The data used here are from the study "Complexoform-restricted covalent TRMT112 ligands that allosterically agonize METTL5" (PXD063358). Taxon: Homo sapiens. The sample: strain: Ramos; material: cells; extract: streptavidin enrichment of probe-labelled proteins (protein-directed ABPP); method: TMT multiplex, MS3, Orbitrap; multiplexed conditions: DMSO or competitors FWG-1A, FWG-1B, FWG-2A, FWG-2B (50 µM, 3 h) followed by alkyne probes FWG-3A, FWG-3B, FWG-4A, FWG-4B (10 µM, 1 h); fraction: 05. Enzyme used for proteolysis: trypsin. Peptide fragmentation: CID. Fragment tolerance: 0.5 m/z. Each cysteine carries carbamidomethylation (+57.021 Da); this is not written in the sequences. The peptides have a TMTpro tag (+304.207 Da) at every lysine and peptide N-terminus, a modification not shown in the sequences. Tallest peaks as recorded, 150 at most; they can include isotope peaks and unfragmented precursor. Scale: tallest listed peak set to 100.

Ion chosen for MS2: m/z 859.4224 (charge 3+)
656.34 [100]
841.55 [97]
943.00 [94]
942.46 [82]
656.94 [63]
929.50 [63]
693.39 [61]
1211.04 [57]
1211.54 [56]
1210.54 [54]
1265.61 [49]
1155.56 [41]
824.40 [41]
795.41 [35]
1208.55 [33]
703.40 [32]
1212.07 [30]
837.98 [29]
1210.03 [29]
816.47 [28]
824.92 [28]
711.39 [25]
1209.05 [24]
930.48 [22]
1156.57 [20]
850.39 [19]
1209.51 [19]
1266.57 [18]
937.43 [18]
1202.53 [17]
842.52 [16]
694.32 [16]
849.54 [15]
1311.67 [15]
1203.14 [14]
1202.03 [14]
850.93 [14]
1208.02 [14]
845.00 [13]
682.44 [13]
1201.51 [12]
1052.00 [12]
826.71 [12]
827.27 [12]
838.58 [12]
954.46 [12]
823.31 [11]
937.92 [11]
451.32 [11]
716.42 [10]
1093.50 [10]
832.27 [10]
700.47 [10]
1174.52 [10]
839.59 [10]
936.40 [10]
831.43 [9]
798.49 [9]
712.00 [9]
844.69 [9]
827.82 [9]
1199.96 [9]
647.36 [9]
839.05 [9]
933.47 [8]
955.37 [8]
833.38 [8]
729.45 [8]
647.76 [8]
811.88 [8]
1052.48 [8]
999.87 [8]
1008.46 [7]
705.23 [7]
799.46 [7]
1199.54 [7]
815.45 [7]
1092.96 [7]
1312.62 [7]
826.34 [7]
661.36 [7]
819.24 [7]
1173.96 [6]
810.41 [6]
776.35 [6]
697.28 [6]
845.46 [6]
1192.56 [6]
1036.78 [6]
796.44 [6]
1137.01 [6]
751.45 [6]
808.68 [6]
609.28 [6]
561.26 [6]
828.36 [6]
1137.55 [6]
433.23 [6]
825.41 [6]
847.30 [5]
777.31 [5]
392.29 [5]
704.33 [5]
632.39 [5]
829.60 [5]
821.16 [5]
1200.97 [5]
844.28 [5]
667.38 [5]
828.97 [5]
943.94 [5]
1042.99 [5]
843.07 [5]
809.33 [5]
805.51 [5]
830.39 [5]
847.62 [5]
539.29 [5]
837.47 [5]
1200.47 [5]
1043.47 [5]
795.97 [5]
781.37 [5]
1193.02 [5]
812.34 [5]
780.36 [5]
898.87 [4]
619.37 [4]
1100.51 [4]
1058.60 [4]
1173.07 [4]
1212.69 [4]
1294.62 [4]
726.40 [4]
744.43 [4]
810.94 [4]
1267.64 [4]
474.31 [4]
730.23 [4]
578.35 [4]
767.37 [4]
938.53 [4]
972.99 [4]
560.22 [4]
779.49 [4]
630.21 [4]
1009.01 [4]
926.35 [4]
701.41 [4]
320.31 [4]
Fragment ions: 474.31 y4; 561.26 y5 +S; 632.39 y6 +A; 703.40 y7 +A; 929.50 y9 +PE; 1058.60 y10 +E; 1155.56 y11 +P; 1311.67 y12 +R; 656.34 y12++; 942.46 y18++; 1093.50 y20++ +WD; 392.29 b1 +S; 693.39 b3 +WD; 780.36 b4 +S; 954.46 b6 +SS; 1265.61 b9 +PVD; 711.39 b10++ +R; 824.40 b12++ +PE; 937.43 b14++ +PE; 972.99 b15++ +A; 1052.00 b17++ +AS; 1201.51 b20++ +PTT; 694.32 b3 M+1; 704.33 y7 M+1; 930.48 y9 M+1; 955.37 b6 M+1; 1156.57 y11 M+1; 1266.57 b9 M+1; 1312.62 y12 M+1
Call: SWDSSSPVDRPEPEAASPTTR
Probability correct: 99%
Elemental formula: C103[13C]7H171N29[15N]2O40
Monoisotopic mass: 2575.2475 Da
Precursor mass error: -0.8 ppm
Matched intensity: 33%
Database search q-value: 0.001
Taxon: Homo sapiens
Neutral mass: 2575.245 Da
Order not shown by the fragments: W2-D3, P7-D9, P13-E14, P18-T20